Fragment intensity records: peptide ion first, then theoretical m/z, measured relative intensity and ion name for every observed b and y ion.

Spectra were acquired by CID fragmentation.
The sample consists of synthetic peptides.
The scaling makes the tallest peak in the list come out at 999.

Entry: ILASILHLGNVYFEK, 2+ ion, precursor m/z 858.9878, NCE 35
276.155 41 y2
298.213 24 b3
385.245 73 b4
423.224 182 y3
431.281 4 b8++
485.256 2 y8++
498.329 83 b5
553.785 66 y9++
566.348 39 b11++
586.287 320 y4
610.327 66 y10++
611.413 61 b6
666.869 29 y11++
685.356 86 y5
710.385 305 y12++
721.414 60 b13++
745.904 581 y13++
748.472 381 b7
799.398 114 y6
802.446 124 y14++
861.556 20 b8
918.577 87 b9
969.504 532 y8
1032.620 81 b10
1106.563 999 y9
1131.688 320 b11
1219.647 647 y10
1294.752 230 b12
1332.731 64 y11
1419.763 41 y12
1441.820 118 b13
1490.800 62 y13
1570.863 116 b14
1603.884 2 y14

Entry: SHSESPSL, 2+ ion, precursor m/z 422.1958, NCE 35
132.102 197 y1
219.134 121 y2
225.098 44 b2
264.606 1 b5++
312.130 8 b3
313.132 94 b6++
316.187 606 y3
356.648 291 b7++
378.680 5 y7++
403.219 64 y4
441.173 95 b4
528.205 685 b5
532.261 3 y5
619.293 16 y6
625.258 116 b6
712.290 999 b7
756.352 1 y7

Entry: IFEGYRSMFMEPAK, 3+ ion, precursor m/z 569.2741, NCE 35
218.150 2 y2
261.160 91 b2
288.147 7 y5++
315.203 9 y3
361.681 12 y6++
383.698 10 b6++
390.202 20 b3
427.201 8 y7++
427.214 8 b7++
444.245 7 y4
447.224 8 b4
470.717 1 y8++
492.734 24 b8++
548.768 29 y9++
575.286 12 y5
610.287 5 b5
630.299 27 y10++
631.788 7 b10++
658.810 217 y11++
696.310 9 b11++
722.354 39 y6
723.331 999 y12++
766.388 11 b6
780.355 11 b13++
796.865 236 y13++
853.395 8 y7
853.420 8 b7
940.427 4 y8
984.461 4 b8
1131.529 3 b9

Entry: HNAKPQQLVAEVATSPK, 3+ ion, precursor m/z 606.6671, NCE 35
226.124 130 b4++
244.166 130 y2
252.109 150 b2
252.145 150 y5++
274.651 4 b5++
323.146 62 b3
331.198 88 y3
338.680 24 b6++
366.200 4 y7++
401.719 12 y8++
402.709 87 b7++
432.245 63 y4
451.241 139 b4
451.253 139 y9++
459.251 324 b8++
503.282 137 y5
507.795 7 y10++
508.785 404 b9++
544.304 87 b10++
548.294 10 b5
571.824 17 y11++
602.351 42 y6
635.854 13 y12++
658.359 137 b12++
676.353 97 b6
684.380 214 y13++
693.878 120 b13++
731.393 217 y7
744.402 76 b14++
748.428 82 y14++
783.946 417 y15++
787.918 40 b15++
802.430 825 y8
804.411 87 b7
836.444 8 b16++
840.968 999 y16++
901.499 516 y9
917.495 23 b8
1014.583 178 y10
1016.564 39 b9
1087.601 11 b10
1142.642 39 y11
1216.643 5 b11
1270.700 6 y12
1315.712 1 b12
1367.753 100 y13
1386.749 3 b13
1495.848 1 y14

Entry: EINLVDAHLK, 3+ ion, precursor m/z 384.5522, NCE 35
147.113 4 y1
199.132 9 y3++
234.650 33 y4++
243.134 3 b2
260.197 9 y2
292.164 521 y5++
341.698 999 y6++
357.177 22 b3
397.256 3 y3
398.240 165 y7++
446.730 52 b8++
455.261 320 y8++
468.293 3 y4
470.261 209 b4
503.272 2 b9++
511.803 4 y9++
569.329 1 b5
583.320 23 y5
682.388 9 y6
684.356 2 b6
909.515 1 y8

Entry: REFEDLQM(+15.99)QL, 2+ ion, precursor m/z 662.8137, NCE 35
260.160 79 y2
286.151 32 b2
395.690 3 b6++
407.196 338 y3
433.219 86 b3
459.719 17 b7++
533.237 426 b8++
535.254 185 y4
562.262 251 b4
597.266 999 b9++
648.339 95 y5
677.289 133 b5
763.365 91 y6
790.373 425 b6
892.408 46 y7
918.432 716 b7
1039.476 33 y8
1065.467 311 b8
1193.526 21 b9

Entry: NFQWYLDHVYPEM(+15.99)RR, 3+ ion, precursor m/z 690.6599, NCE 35
239.631 17 y3++
262.119 47 b2
304.153 3 y4++
331.220 4 y2
352.679 15 y5++
390.177 121 b3
434.211 22 y6++
478.255 12 y3
483.745 14 y7++
552.274 161 y8++
552.749 142 b8++
576.257 90 b4
602.283 11 b9++
607.298 11 y4
609.788 91 y9++
666.330 185 y10++
683.814 5 b10++
704.351 9 y5
732.341 3 b11++
739.320 32 b5
747.862 477 y11++
840.901 999 y12++
852.404 16 b6
867.414 6 y6
870.380 3 b13++
904.930 721 y13++
948.430 15 b14++
966.483 5 y7
967.431 8 b7
978.465 20 y14++
1103.542 17 y8
1104.490 14 b8
1203.558 10 b9
1218.568 1 y9
1331.652 1 y10
1366.621 5 b10
1592.717 2 b12

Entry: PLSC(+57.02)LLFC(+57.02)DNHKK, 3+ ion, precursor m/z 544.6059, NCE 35
211.144 60 b2
263.658 13 y4++
275.208 12 y2
298.176 14 b3
401.187 49 y6++
412.267 12 y3
458.207 42 b4
474.721 61 y7++
526.310 160 y4
531.263 53 y8++
571.291 49 b5
587.805 31 y9++
641.337 23 y5
667.821 41 y10++
679.305 19 b11++
684.375 55 b6
711.337 999 y11++
743.352 132 b12++
767.879 286 y12++
801.367 59 y6
831.443 32 b7
948.436 47 y7
991.474 9 b8
1061.520 8 y8
1106.501 8 b9
1174.604 1 y9
1220.544 2 b10

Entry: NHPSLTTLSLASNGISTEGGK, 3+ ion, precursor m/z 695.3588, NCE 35
195.603 1 y4++
204.134 6 y2
246.127 1 y5++
252.109 44 b2
261.156 127 y3
275.143 1 b5++
349.162 2 b3
376.190 4 b7++
390.198 124 y4
431.717 17 y9++
432.732 32 b8++
436.194 9 b4
475.233 25 y10++
476.248 119 b9++
491.246 257 y5
510.751 72 y11++
532.790 206 b10++
549.278 37 b5
568.309 893 b11++
578.278 999 y6
610.810 40 y13++
611.825 370 b12++
667.352 33 y14++
668.846 352 b13++
691.362 6 y7
717.875 4 y15++
748.384 566 y8
751.373 36 b7
847.939 74 b17++
862.427 288 y9
864.457 96 b8
868.457 7 y18++
916.984 44 y19++
949.458 553 y10
951.489 168 b9
985.513 22 y20++
1020.496 264 y11
1064.573 76 b10
1133.580 18 y12
1135.611 49 b11
1220.612 23 y13
1222.643 14 b12
1393.707 3 b14
1506.791 2 b15

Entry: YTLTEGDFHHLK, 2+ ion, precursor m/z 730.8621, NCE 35
260.197 77 y2
265.118 82 b2
378.202 14 b3
397.256 228 y3
398.709 33 y6++
427.219 42 y7++
479.250 73 b4
491.741 27 y8++
532.738 2 b9++
534.315 182 y4
542.265 147 y9++
598.807 999 y10++
601.267 69 b10++
608.293 90 b5
649.330 281 y11++
657.809 314 b11++
665.314 28 b6
681.383 511 y5
780.341 157 b7
796.410 136 y6
853.432 916 y7
927.409 30 b8
982.474 548 y8
1064.468 275 b9
1083.522 640 y9
1196.606 264 y10
1201.527 225 b10
1297.654 22 y11
1314.611 179 b11

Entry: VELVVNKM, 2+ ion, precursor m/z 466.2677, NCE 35
150.058 97 y1
229.118 613 b2
246.136 1 y4++
278.153 40 y2
342.202 325 b3
352.212 48 y6++
391.742 336 b7++
392.196 336 y3
416.733 34 y7++
441.271 304 b4
491.265 495 y4
540.339 124 b5
590.333 390 y5
654.382 72 b6
703.417 999 y6
782.477 268 b7
832.460 48 y7

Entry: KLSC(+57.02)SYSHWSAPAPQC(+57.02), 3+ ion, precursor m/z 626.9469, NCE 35
179.048 24 y1
242.186 2 b2
245.128 1 b4++
307.107 7 y2
329.218 1 b3
370.176 2 b6++
404.160 247 y3
475.197 5 y4
482.221 16 b8++
489.249 9 b4
527.232 3 y9++
570.748 9 y10++
572.250 38 y5
575.261 10 b9++
576.281 9 b5
618.777 48 b10++
643.287 7 y6
652.280 3 y11++
654.296 89 b11++
695.796 3 y12++
702.822 12 b12++
730.319 8 y7
738.340 999 b13++
739.344 226 b6
786.867 23 b14++
819.327 5 y14++
826.376 2 b7
850.896 783 b15++
916.398 1 y8
963.435 10 b8
1053.457 1 y9
1140.489 1 y10
1149.515 2 b9
1236.547 1 b10
1307.584 2 b11
1475.674 1 b13

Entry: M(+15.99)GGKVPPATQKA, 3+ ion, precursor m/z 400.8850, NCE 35
195.594 1 b4++
205.064 29 b2
218.150 34 y2
224.132 73 y4++
245.128 10 b5++
259.650 1 y5++
262.086 176 b3
293.655 776 b6++
308.177 73 y6++
342.181 370 b7++
346.208 119 y3
356.703 999 y7++
377.699 409 b8++
390.181 63 b4
406.237 22 y8++
428.223 34 b9++
447.256 396 y4
470.285 17 y9++
489.249 373 b5
492.253 24 b10++
498.795 162 y10++
518.293 357 y5
527.306 238 y11++
556.300 71 b11++
586.302 78 b6
615.346 453 y6
712.399 41 y7
754.392 23 b8
811.467 3 y8
855.439 3 b9
983.498 4 b10